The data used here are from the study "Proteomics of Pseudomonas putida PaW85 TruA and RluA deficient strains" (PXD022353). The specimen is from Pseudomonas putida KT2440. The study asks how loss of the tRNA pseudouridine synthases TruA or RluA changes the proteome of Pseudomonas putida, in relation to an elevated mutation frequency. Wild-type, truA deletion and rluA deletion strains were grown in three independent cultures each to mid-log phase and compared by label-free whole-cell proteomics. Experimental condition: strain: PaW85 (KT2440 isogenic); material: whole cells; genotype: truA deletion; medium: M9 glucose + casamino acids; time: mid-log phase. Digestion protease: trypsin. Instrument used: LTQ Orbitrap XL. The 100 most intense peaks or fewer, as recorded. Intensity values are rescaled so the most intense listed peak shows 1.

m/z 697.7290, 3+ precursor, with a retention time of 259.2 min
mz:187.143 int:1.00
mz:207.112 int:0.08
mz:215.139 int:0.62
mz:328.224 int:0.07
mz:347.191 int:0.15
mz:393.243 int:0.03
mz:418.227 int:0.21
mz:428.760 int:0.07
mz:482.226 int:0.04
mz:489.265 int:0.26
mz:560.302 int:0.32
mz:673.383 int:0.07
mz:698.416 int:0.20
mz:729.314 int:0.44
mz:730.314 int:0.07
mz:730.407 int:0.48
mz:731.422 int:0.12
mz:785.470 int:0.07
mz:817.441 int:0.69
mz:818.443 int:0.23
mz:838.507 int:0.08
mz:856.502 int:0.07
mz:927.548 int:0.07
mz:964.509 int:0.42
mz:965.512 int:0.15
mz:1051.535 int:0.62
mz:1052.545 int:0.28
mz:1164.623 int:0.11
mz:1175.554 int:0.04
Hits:
1) TLLTTALAAALSFSGLAAAAEK, 99%
Calculated monoisotopic mass: 2090.1623 Da
Precursor mass error: +1.4 ppm
Backbone bonds with an ion: 14 of 21
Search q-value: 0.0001
Protein match: NLPA lipoprotein (plpB, Q88CL5)
Species: Pseudomonas putida
Assigned peaks:
a2: 187.143
b2: 215.139
b3: 328.224
y3: 347.191
y4: 418.227
y5: 489.265
y6: 560.302
y7: 673.383
y8: 730.407
b8: 785.470
y9: 817.441
y9 isotope: 818.443
b9-H2O: 838.507
b9: 856.502
b10: 927.548
y10: 964.509
y10 isotope: 965.512
y11: 1051.535
y11 isotope: 1052.545
y12: 1164.623